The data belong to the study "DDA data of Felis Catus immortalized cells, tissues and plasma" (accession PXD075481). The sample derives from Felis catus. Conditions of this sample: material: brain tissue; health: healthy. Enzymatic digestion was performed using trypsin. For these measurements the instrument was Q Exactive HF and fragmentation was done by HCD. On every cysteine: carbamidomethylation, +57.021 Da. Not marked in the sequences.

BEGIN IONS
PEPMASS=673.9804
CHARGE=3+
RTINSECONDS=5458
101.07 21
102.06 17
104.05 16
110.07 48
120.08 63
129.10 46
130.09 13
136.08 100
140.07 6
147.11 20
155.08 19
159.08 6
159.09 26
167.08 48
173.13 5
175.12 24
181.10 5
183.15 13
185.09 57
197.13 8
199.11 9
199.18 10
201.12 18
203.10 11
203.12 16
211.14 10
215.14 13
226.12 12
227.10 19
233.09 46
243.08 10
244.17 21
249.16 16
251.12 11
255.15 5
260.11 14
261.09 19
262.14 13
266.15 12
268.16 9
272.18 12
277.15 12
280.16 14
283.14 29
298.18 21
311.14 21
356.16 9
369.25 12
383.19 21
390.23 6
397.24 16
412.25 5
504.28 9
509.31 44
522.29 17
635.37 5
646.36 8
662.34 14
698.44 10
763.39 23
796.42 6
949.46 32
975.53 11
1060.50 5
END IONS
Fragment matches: y(1) +K 147.11, y(2) +D 262.14, y(3) +K 390.23, y(4) +N 504.28, y(6) +GT 662.34, y(7) +T 763.39, y(8) +W 949.46, b(2) +EM 261.09, y(1)-H2O 129.10, y(1)-NH3 130.09, y(9)-NH3 1060.50, b(2)-H2O 243.08, b(3)-H2O 356.16, a(1) 102.06, a(2) 233.09, imm Q 101.07, imm M 104.05, imm F 120.08, imm Y 136.08, imm W 159.09
Best match: EMLYFMQQWTGTNKDK [high, 99%]
Modifications: none
Chemical formula: C90H134N22O27S2
Precursor mass error: -1.8 ppm
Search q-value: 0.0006
Protein: Microtubule associated protein 1B (MAP1B, A0ABI7Y8G7)
Position in protein: 433-448
Neutral mass: 2018.919 Da
Order not fixed by the main ion series: E1-M2, L3-Q8, G11-T12